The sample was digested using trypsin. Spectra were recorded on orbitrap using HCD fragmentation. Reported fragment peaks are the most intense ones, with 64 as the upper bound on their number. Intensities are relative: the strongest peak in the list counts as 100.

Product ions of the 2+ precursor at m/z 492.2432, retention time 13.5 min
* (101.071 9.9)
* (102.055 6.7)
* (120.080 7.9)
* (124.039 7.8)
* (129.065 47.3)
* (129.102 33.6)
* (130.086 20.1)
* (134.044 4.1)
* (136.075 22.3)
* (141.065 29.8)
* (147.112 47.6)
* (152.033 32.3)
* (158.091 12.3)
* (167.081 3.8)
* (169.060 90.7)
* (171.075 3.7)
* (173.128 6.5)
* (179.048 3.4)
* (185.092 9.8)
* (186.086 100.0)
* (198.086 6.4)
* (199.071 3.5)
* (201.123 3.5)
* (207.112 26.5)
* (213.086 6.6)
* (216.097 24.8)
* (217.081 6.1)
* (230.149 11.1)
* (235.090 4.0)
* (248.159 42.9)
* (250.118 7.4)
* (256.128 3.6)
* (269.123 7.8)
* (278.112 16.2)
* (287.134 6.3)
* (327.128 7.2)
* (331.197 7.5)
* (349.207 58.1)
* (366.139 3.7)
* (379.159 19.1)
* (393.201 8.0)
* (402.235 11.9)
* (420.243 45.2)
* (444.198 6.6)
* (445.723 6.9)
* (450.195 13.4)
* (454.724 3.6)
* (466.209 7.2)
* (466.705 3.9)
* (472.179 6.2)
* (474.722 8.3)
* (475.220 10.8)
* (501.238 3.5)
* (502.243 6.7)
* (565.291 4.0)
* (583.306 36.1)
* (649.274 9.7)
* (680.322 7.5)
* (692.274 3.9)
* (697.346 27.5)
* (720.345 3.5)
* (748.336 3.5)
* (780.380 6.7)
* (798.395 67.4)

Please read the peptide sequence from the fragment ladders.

The precursor, m/z 492.2432 with charge state 2+, has neutral mass 982.472 Da.

From the C-terminus, the y series, with water plus one proton (19.018) as its origin:
y1 147.112: +128.094 = K
y2 248.159: +101.047 = T
y3 349.207: +101.048 = T
y4 420.243: +71.036 = A
y5 583.306: +163.063 = Y
y6 697.346: +114.040 = N
y7 798.395: +101.049 = T
Subtracting the last y ion from MH+: 185.08 = maybe A + N, or G + Q; order not shown

b ions, from the N-terminus, starting at a proton (1.007):
b2 186.086: +185.079 = maybe A + N, or G + Q; order not shown
b3 287.134: +101.048 = T

Sequence with mass gaps: <gap 185.079>TNYATTK.

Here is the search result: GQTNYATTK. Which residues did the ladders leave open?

The gap of 185.079 is GQ, calculated 185.080.
Whole peptide: calculated 982.472 Da, measured 982.472.

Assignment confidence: almost certain
Annotated peaks: 147.112 [y1]; 248.159 [y2]; 349.207 [y3]; 420.243 [y4]; 583.306 [y5]; 697.346 [y6]; 798.395 [y7]; 186.086 [b2]; 287.134 [b3]; 129.102 [y1-H2O]; 130.086 [y1-NH3]; 230.149 [y2-H2O]; 331.197 [y3-H2O]; 402.235 [y4-H2O]; 565.291 [y5-H2O]; 680.322 [y6-NH3]; 780.380 [y7-H2O]; 454.724 [y8-H2O^2+]; 169.060 [b2-NH3]; 269.123 [b3-H2O]; 158.091 [a2]; 198.086 [internal TN-H2O]; 216.097 [internal TN]; 250.118 [internal NY-CO]; 278.112 [internal NY]; 379.159 [internal TNY]; 450.195 [internal TNYA]; 101.071 [immonium Q]; 136.075 [immonium Y]